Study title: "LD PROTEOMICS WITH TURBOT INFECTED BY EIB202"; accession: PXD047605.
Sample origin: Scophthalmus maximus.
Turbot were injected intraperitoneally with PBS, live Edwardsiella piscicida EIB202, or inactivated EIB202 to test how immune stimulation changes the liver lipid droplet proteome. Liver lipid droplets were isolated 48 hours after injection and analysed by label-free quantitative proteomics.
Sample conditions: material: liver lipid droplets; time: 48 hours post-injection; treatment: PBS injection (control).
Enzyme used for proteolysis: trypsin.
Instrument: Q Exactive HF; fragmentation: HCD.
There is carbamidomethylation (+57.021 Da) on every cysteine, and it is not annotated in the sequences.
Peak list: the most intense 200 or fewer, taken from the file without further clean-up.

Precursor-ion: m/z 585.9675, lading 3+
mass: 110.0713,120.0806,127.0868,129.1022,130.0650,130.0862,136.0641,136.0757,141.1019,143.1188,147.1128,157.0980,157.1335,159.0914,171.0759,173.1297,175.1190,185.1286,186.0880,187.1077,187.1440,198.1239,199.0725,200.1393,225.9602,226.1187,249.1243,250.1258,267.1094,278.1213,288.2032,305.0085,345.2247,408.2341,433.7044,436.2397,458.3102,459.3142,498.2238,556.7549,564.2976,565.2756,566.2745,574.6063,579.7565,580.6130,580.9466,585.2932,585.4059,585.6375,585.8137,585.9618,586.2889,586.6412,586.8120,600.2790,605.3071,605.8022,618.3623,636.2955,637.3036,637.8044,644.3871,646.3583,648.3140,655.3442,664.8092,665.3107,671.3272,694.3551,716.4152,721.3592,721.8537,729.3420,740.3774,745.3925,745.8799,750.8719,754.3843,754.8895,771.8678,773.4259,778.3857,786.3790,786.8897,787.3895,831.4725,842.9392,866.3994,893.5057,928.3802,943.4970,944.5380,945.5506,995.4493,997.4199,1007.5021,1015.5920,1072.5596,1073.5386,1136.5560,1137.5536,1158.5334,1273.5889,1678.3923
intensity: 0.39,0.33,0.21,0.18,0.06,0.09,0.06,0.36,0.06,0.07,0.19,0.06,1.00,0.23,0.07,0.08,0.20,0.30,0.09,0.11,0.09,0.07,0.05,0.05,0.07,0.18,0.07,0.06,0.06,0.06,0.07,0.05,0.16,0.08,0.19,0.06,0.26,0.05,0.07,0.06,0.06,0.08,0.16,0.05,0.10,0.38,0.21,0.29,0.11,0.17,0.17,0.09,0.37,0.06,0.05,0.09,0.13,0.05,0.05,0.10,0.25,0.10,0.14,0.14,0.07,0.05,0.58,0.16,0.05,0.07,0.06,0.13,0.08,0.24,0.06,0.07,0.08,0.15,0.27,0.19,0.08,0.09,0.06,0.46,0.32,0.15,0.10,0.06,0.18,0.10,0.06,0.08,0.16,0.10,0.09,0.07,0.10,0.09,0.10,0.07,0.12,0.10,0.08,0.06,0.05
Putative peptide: ALANLHESM(+15.99)EWLAVR (prob. 0.99)
Modified residues: oxidation on M9
Elemental formula: C77H122N22O23S
Matched intensity: 34%
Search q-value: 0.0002
Precursor neutral mass: 1754.881 Da
Order not fixed by the main ion series: N4-L5, S8-M9, A13-V14
What each peak is: y_1 175.1190 | y_3 345.2247 | y_4 458.3102 | y_5 644.3871 | y_6 773.4259 | y_8 1007.5021 | y_9 1136.5560 | y_10 1273.5889 | y_10^2 637.3036 | y_12^2 750.8719 | y_13^2 786.3790 | y_14^2 842.9392 | b_2 185.1286 | b_10^2 556.7549 | y_8-CH4SO 943.4970 | y_10-CH4SO^2 605.3071 | y_13-CH4SO^2 754.3843 | a_2 157.1335 | imm. H 110.0713 | imm. W 159.0914 | y_4 iso1 459.3142 | y_10^2 iso1 637.8044 | y_13-CH4SO^2 iso1 754.8895 | y_9 iso1 1137.5536